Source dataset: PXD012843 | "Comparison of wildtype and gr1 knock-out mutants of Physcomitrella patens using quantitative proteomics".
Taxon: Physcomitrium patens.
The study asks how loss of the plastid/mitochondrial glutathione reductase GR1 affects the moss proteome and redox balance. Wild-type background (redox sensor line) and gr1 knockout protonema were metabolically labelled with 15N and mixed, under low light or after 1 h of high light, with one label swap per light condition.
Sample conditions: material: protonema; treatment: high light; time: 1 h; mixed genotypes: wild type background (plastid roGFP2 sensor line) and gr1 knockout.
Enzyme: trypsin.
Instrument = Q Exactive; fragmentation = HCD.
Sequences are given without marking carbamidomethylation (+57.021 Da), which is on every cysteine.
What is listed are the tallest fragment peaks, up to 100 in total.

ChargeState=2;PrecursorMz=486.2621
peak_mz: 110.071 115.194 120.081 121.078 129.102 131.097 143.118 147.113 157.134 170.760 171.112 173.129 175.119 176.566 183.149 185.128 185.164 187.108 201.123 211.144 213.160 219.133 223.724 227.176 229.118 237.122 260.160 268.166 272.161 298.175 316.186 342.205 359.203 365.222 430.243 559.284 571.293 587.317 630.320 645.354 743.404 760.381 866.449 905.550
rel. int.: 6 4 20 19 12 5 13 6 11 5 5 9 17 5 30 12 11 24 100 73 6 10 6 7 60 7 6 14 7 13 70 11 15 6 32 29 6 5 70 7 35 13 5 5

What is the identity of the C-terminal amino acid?
Arginine, i.e. R.

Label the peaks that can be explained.
201.123 a2 | 630.320 y6 | 229.118 b2 | 743.404 y7 | 430.243 y4 | 559.284 y5 | 175.119 y1 | 359.203 y3 | 185.128 internal-LA | 157.134 internal-LA-CO | 342.205 b3 | 227.176 internal-LL

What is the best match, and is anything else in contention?
DLLAEAPSR
Conf.: 99%